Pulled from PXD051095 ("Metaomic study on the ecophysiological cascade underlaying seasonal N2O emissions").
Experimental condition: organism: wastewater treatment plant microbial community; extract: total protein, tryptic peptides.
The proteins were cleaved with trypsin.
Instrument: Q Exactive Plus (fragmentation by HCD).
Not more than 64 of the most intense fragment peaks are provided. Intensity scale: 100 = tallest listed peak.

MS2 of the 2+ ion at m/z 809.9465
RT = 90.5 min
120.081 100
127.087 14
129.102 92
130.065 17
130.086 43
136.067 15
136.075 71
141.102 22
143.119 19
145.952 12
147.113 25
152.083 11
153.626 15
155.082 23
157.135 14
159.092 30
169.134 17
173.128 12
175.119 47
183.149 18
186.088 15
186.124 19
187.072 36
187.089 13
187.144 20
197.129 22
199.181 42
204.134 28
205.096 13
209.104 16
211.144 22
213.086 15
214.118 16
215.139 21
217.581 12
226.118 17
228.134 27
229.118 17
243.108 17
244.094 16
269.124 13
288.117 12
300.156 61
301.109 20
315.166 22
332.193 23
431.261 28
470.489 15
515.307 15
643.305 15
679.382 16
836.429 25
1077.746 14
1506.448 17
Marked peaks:
  147.113 y_1
  204.134 y_2
  332.193 y_3
  431.261 y_4
  679.382 y_6
  187.072 b_2
  300.156 b_3
  129.102 y_1-H2O
  130.086 y_1-NH3
  186.124 y_2-H2O
  315.166 y_3-NH3
  243.108 internal ANG
  120.081 Imm-F
Best match: ADLLTANGAIFTVQGK (0.90)
PTMs: none | Chemical formula: C72H119N19O23 | Mass error: +3.6 ppm | Observed mass: 1617.878 Da | Order taken from the database: A1-D2, L4-I10, F11-T12